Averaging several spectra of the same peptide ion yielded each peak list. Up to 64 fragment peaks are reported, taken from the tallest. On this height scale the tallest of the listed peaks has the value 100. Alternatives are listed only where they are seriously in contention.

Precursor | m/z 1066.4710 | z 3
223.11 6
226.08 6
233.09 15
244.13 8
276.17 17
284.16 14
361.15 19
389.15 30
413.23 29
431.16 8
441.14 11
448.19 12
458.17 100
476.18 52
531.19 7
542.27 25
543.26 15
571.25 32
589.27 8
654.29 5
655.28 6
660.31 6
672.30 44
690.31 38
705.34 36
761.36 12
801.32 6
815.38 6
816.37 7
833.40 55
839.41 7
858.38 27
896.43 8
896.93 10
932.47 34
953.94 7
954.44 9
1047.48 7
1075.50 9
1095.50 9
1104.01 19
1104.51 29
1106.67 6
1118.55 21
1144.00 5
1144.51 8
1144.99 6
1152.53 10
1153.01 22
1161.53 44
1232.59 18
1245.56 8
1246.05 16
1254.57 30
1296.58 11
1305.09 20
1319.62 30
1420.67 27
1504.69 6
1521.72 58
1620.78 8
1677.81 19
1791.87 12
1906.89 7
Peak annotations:
m/z 226.08: b2+
m/z 276.17: y2+
m/z 361.15: a3+
m/z 389.15: b3+
m/z 413.23: y3+
m/z 448.19: a4+
m/z 458.17: b4-H2O+
m/z 476.18: b4+
m/z 542.27: y4+
m/z 571.25: b5-H2O+
m/z 589.27: b5+
m/z 660.31: y10++
m/z 672.30: b6-H2O+
m/z 690.31: b6+
m/z 705.34: y5+
m/z 761.36: y12++
m/z 815.38: y6-H2O+
m/z 816.37: y6-NH3+
m/z 833.40: y6+
m/z 839.41: y14++
m/z 858.38: b7-H2O+
m/z 896.43: y15++
m/z 896.93: y15++ isotope
m/z 932.47: y7+
m/z 953.94: y16++
m/z 954.44: y16++ isotope
m/z 1075.50: y18++
m/z 1095.50: y19-NH3++
m/z 1104.01: y19++
m/z 1104.51: y19++ isotope
m/z 1118.55: y8+
m/z 1153.01: y20-NH3++
m/z 1161.53: y20++
m/z 1232.59: y9+
m/z 1245.56: y21-H2O++
m/z 1246.05: y21-NH3++
m/z 1254.57: y21++
m/z 1296.58: y22-NH3++
m/z 1305.09: y22++
m/z 1319.62: y10+
m/z 1420.67: y11+
m/z 1504.69: y12-NH3+
m/z 1521.72: y12+
m/z 1620.78: y13+
m/z 1677.81: y14+
m/z 1791.87: y15+
m/z 1906.89: y16+
Call: Q[Gln->pyro-Glu]NYSLTWN[Deamidated]GGWDNGVTTSNWVQYEHTR
Probability: 99%
Calculated monoisotopic mass: 3196.3911 Da; Cleavages seen: 23 of 26; Order not fixed by the main ion series: Q1-N2, G10-W11, T26-R27

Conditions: Organism(s): Escherichia coli. Tandem mass spectra were obtained by HCD.